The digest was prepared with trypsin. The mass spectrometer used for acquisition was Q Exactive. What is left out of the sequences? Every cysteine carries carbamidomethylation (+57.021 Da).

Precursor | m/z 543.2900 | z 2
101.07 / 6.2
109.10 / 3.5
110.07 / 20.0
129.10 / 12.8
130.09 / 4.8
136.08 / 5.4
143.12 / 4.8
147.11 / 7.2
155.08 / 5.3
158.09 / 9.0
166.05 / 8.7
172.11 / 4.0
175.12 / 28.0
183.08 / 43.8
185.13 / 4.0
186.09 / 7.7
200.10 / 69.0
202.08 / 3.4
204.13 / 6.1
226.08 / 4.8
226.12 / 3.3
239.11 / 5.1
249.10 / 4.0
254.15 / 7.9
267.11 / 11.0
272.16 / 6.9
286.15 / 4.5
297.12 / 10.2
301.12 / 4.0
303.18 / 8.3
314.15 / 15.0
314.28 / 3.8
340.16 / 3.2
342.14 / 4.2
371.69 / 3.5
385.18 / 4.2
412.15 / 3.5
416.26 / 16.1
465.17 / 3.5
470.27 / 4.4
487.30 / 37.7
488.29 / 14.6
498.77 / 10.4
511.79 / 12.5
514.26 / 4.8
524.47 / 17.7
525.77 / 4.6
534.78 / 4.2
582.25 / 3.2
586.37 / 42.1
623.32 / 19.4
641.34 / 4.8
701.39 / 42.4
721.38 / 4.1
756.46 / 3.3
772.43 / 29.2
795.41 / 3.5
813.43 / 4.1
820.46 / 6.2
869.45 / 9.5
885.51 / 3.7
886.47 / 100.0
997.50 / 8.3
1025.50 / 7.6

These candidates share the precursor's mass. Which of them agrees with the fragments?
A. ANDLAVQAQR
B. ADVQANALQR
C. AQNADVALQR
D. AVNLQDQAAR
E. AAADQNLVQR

C, namely AQNADVALQR.

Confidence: very high, 99%
Ions assigned: 101.07 Q immonium, 158.09 y1-NH3+, 172.11 a2+, 175.12 y1+, 183.08 b2-NH3+, 185.13 internal-AL, 186.09 internal-NA, 200.10 b2+, 286.15 a3+, 297.12 b3-NH3+, 301.12 internal-NAD, 303.18 y2+, 314.15 b3+, 385.18 b4+, 416.26 y3+, 470.27 y4-NH3+, 487.30 y4+, 498.77 y9-H2O++, 534.78 parent-NH3++, 582.25 b6-NH3+, 586.37 y5+, 701.39 y6+, 772.43 y7+, 869.45 y8-NH3+, 886.47 y8+, 997.50 y9-NH3+